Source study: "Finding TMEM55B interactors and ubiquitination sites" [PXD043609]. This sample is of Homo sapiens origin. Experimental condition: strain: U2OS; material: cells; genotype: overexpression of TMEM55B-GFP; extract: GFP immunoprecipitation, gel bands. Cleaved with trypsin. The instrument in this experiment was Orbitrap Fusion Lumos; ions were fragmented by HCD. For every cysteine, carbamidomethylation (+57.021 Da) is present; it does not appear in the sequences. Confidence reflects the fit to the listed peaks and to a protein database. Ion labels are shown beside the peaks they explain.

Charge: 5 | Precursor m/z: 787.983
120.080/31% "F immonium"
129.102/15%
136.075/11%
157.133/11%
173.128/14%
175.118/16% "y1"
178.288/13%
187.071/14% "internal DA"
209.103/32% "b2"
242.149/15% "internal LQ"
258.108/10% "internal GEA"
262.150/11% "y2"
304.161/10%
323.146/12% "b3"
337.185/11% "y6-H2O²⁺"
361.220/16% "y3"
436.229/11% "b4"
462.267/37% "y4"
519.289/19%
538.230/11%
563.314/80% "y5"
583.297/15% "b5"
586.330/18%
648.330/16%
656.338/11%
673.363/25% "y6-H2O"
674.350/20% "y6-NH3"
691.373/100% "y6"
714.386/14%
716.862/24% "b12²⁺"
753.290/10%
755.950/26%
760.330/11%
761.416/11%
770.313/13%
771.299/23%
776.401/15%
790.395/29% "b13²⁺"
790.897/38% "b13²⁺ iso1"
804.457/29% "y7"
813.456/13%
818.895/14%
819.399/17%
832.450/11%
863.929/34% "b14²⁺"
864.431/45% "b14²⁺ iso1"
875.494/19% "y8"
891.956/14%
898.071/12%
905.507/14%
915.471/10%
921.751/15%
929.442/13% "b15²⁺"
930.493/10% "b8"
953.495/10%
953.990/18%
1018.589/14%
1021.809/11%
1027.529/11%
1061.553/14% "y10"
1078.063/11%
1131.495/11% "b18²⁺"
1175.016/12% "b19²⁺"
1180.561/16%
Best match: AHNIFPHITLCQFFMCEDSKVDALGEALQTTVSR [99%]
Modifications: only the fixed ones; Calculated mass: 3934.8805 Da; Bonds covered: 20 of 33; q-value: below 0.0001; Source protein: Ubiquitin-associated and SH3 domain-containing protein B (UBASH3B, Q8TF42); Residues the ladder does not order: A1-H2, P6-I8, T9-Q12, C16-D18, K20-L24, G25-E26